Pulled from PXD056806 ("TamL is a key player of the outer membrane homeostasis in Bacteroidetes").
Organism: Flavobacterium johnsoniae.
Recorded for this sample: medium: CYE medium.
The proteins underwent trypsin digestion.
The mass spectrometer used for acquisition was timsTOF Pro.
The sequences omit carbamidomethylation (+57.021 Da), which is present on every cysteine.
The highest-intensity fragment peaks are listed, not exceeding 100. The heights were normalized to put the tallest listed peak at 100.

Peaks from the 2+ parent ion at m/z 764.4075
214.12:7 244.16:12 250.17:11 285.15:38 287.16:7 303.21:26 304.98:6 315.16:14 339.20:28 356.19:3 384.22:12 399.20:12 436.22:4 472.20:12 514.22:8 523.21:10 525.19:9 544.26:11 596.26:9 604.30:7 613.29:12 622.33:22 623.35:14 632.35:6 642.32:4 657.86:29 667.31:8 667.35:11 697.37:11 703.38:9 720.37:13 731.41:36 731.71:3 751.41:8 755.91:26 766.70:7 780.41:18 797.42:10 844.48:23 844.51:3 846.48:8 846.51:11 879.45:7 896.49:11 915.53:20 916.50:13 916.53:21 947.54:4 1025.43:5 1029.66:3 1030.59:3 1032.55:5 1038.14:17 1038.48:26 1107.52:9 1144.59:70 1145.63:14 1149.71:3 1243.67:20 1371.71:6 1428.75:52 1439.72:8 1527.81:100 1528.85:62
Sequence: VNAVNDALVEEAKR, probability 99%
Modified residues: none | Precursor mass error: -3.2 ppm | Measured neutral mass: 1526.800 Da | Specificity: one end was not made by the enzyme | Order not shown by the fragments: N5-D6, E10-A12, K13-R14
Fragment matches: 214.12 is b2; 285.15 is b3; 303.21 is y2; 384.22 is b4; 399.20 is int NAVN; 596.26 is b6-NH3; 613.29 is b6; 622.33 is y11^2; 657.86 is y12^2; 667.31 is b7-NH3; 731.41 is y6; 797.42 is b8; 844.48 is y7; 879.45 is b9-NH3; 896.49 is b9; 915.53 is y8; 916.53 is y8+i; 1144.59 is y10; 1243.67 is y11; 1428.75 is y13; 1527.81 is precursor